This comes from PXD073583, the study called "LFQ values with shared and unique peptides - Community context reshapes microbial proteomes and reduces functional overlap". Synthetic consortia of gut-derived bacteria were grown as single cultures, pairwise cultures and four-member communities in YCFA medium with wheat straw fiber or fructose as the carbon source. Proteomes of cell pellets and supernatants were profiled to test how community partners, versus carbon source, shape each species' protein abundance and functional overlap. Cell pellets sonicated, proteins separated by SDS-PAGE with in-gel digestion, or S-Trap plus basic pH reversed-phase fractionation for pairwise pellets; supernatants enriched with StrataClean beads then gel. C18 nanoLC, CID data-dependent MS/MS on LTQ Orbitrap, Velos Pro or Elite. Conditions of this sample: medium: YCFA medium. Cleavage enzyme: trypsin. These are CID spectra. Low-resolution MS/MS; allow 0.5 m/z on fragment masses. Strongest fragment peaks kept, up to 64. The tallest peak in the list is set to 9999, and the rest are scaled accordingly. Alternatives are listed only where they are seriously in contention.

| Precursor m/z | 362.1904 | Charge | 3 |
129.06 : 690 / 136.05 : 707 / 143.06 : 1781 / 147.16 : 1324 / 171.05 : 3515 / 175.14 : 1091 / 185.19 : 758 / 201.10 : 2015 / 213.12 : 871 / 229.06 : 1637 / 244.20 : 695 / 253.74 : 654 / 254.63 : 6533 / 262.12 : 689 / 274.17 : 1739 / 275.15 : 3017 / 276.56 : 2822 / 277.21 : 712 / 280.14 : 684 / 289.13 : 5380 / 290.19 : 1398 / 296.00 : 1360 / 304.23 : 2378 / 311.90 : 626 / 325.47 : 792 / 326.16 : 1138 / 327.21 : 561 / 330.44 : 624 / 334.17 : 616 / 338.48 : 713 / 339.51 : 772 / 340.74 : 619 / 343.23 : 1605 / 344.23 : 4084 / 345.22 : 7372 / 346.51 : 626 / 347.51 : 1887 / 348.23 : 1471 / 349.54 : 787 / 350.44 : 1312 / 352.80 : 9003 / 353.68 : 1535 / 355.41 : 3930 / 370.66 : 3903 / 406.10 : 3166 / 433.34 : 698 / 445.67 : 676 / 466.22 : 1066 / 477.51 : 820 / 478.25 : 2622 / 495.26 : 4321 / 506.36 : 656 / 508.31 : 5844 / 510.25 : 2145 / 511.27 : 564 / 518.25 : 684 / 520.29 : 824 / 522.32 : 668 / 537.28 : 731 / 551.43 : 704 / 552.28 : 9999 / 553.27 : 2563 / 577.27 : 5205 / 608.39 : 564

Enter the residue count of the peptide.
Length: 10 residues.

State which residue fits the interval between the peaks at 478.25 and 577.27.
For a gap of 99.02, the match is valine (V), with residue mass 99.07.

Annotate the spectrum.
- y1 +R, 175.14
- y2 +V, 274.17
- y3 +A, 345.22
- y4 +Y, 508.31
- y4^2, 254.63
- y5^2 +V, 304.23
- b5, 478.25
- b6 +V, 577.27
- b6^2, 289.13
- b7^2 +Y, 370.66
- b8^2 +A, 406.10
- imm Y, 136.05

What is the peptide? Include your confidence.
GHPGEVYAVR
Confidence: confident, 99%